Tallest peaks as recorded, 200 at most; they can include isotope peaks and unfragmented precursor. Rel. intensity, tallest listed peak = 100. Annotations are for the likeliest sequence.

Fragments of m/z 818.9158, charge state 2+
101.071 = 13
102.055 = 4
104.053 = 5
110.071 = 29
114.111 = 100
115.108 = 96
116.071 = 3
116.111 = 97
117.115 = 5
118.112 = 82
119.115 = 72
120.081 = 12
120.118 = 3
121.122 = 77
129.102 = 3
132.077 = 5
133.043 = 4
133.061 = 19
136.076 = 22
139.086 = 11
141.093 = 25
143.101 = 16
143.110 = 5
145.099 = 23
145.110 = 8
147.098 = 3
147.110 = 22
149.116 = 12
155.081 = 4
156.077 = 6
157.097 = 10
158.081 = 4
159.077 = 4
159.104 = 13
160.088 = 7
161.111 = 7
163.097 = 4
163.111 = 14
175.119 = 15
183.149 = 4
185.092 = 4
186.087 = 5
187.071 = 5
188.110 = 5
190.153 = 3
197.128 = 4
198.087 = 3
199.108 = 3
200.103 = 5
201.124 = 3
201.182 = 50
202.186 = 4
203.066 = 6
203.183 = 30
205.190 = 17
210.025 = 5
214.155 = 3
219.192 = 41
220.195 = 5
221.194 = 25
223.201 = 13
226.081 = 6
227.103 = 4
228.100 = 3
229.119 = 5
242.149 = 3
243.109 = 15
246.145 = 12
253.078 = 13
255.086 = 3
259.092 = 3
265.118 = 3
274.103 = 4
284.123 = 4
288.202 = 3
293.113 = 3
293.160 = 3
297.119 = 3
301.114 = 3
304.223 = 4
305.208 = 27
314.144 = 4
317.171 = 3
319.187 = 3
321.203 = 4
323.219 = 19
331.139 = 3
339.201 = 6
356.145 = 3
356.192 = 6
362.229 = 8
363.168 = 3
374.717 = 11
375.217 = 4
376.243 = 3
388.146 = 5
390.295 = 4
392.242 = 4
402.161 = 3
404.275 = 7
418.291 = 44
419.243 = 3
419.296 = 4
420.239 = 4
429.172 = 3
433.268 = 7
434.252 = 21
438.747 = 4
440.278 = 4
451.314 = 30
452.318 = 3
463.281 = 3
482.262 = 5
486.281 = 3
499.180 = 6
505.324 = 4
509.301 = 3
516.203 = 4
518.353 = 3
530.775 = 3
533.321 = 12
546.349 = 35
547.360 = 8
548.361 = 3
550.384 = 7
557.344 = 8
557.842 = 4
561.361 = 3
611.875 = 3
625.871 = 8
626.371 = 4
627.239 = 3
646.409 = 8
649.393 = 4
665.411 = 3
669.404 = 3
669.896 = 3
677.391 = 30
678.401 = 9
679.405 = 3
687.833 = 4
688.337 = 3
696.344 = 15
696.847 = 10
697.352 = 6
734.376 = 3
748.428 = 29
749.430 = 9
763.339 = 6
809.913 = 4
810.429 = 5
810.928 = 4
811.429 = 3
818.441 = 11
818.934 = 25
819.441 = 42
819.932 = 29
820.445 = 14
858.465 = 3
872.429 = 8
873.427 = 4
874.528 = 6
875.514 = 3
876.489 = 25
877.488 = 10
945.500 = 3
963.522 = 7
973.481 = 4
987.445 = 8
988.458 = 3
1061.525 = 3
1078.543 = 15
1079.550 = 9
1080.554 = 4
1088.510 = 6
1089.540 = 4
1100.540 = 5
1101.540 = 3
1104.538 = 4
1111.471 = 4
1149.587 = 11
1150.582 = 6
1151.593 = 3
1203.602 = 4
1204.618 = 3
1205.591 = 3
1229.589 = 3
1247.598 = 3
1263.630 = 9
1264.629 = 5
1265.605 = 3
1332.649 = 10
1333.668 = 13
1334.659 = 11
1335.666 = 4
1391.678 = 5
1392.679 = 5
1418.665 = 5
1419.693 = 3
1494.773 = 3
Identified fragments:
Q immonium 101.071
M immonium 104.053
tag reporter 114.111
tag reporter 115.108
tag reporter 116.111
tag reporter 117.115
tag reporter 118.112
tag reporter 119.115
tag reporter 120.118
tag reporter 121.122
y(1) 133.061
y(2)-NH3 229.119
y(2) 246.145
int(SDA) 274.103
int(DAN) 301.114
int(ANQ) 314.144
int(QMA) 331.139
y(3)-H2O 356.192
int(SDAN) 388.146
a(1) 390.295
int(AQSD) 402.161
b(1) 418.291
b(1) 13C 419.296
int(DANQ) 429.172
a(2) 518.353
b(2) 546.349
a(3) 649.393
b(3) 677.391
b(4) 748.428
b(4) 13C 749.430
prec-H2O++ 809.913
b(5)-H2O 858.465
b(5) 876.489
b(5) 13C 877.488
b(6)-H2O 945.500
b(6) 963.522
b(7)-NH3 1061.525
b(7) 1078.543
b(7) 13C 1079.550
b(7) 13C2 1080.554
b(8) 1149.587
b(8) 13C 1150.582
b(8) 13C2 1151.593
b(9) 1263.630
b(9) 13C 1264.629
b(10) 1391.678
b(10) 13C 1392.679
Top hit: [iTRAQ8plex]-LQMAQSDANQIN (high)
Modified residues: an iTRAQ 8-plex tag on the N-terminus; Chemical formula: C60[13C]7H113N20[15N]O24S; Calculated monoisotopic mass: 1635.8193 Da; Intensity explained: 43%; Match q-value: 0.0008; Observed mass: 1635.817 Da; Peptide ends: one end was not made by the enzyme

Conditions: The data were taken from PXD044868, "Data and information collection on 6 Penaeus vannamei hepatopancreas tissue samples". Sample: Penaeus vannamei. Conditions of this sample: material: hepatopancreas; treatment: white spot syndrome virus infection; time: 12 h post infection. Digested with trypsin. Measurements were performed with Q Exactive HF as the instrument.